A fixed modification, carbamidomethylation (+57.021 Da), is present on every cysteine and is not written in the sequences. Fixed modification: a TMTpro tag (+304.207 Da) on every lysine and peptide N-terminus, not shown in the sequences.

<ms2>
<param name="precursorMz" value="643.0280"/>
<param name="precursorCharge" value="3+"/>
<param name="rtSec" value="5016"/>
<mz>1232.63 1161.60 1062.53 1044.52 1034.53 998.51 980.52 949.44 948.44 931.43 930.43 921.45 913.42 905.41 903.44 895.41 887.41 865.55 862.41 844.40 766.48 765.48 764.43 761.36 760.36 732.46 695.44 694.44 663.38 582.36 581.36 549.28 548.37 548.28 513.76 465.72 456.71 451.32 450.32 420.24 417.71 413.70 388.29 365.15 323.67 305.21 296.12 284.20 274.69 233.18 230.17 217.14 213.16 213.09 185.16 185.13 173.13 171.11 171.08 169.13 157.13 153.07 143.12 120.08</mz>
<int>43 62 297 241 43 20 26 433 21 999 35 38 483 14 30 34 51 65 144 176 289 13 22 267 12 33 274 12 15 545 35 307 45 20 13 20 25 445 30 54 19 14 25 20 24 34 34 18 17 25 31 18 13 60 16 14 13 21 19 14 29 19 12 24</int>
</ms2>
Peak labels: 451.32 (y1 +K), 582.36 (y2 +M), 695.44 (y3 +L), 766.48 (y4 +A), 865.55 (y5 +V), 420.24 (b1 +D), 549.28 (b2 +E), 761.36 (b4 +PD), 862.41 (b5 +T), 949.44 (b6 +S), 1062.53 (b7 +L), 1161.60 (b8 +V), 1232.63 (b9 +A), 844.40 (b5-18), 931.43 (b6-18), 1044.52 (b7-18), 921.45 (a6), 1034.53 (a7), 143.12 (int(VA-28)), 157.13 (int(AL-28)), 171.11 (int(VA)), 185.13 (int(AL)), 185.16 (int(LV-28)), 213.09 (int(PD)), 213.16 (int(LV)), 284.20 (int(LVA)), 305.21 (intact tag)
Best match: DEPDTSLVALMK 99%
Modifications: only the fixed ones
Error: -0.4 ppm
Matched intensity: 79%
Cleavages seen: 10 of 11
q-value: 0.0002
Species: Rattus norvegicus
Residues whose order the peaks leave open: P3-D4

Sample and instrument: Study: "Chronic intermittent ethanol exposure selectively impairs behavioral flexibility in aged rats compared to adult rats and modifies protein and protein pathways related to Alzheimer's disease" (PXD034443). Sample origin: Rattus norvegicus. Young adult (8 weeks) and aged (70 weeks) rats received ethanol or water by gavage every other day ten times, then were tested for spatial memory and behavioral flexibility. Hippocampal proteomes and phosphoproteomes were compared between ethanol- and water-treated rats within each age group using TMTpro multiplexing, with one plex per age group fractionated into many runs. The sample: material: hippocampus; time: aged (70 weeks old at start); tmt mix: ethanol gavage and water gavage rats; fraction: 23. The peptides result from digestion with trypsin. Which instrument? Q Exactive HF.